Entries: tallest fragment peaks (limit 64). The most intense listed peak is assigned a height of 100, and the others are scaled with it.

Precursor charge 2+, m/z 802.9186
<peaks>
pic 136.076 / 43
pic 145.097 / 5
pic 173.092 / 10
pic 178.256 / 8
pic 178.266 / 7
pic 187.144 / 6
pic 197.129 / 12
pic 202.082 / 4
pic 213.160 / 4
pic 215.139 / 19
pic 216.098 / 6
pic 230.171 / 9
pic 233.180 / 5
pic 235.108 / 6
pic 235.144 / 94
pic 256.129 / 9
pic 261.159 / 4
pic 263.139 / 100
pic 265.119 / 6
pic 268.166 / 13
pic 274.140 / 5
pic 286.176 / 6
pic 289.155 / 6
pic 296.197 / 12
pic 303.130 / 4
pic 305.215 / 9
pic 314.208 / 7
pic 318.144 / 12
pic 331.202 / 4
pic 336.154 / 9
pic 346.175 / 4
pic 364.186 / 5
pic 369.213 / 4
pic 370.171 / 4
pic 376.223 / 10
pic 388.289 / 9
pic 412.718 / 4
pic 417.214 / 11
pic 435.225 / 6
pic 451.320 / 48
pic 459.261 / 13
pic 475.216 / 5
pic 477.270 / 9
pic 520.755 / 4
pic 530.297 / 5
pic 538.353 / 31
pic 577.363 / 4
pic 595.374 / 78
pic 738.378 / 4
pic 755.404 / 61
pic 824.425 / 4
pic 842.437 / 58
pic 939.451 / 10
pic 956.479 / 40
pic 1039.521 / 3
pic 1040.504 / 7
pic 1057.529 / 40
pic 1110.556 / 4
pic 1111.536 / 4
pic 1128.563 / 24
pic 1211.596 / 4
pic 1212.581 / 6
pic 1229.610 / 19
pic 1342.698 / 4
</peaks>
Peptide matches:
  YVITATNSC(cam)GSK(tmtpro) (99%)
Formula: C62[13C]7H114N16[15N]2O23S; Calculated monoisotopic mass: 1603.8200 Da; Mass error: +1.6 ppm; Backbone bonds with an ion: 10 of 11; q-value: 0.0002; Protein: Titin (Ttn, A2ASS6); Position in protein: 16963-16974; Stretches of unproven order: Y1-V2
Assigned peaks: 451.32: y1 | 538.35: y2 | 595.37: y3 | 755.40: y4 | 842.44: y5 | 956.48: y6 | 1057.53: y7 | 1128.56: y8 | 1229.61: y9 | 1342.70: y10 | 263.14: b2 | 376.22: b3 | 477.27: b4 | 577.36: y3-H2O | 738.38: y4-NH3 | 824.43: y5-H2O | 939.45: y6-NH3 | 1039.52: y7-H2O | 1040.50: y7-NH3 | 520.76: y7-NH3++ | 1110.56: y8-H2O | 1111.54: y8-NH3 | 1211.60: y9-H2O | 1212.58: y9-NH3 | 459.26: b4-H2O | 530.30: b5-H2O | 235.14: a2 | 145.10: TA-CO internal | 173.09: TA internal | 187.14: IT-CO internal | 197.13: IT-H2O internal | 202.08: NS internal | 213.16: VI internal | 215.14: IT internal | 216.10: TN internal | 256.13: TAT-H2O internal | 268.17: ITA-H2O internal | 274.14: TAT internal | 286.18: ITA internal | 296.20: VIT-H2O internal | 303.13: TNS internal | 314.21: VIT internal | 136.08: imm. Y | 305.22: whole tag

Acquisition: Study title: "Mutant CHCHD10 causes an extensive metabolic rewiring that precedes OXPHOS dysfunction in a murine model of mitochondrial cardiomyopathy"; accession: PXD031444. Biological source: Mus musculus. Experimental condition: material: heart. Peptides were generated by digestion with trypsin. Instrument and fragmentation method: Orbitrap Fusion Lumos, HCD.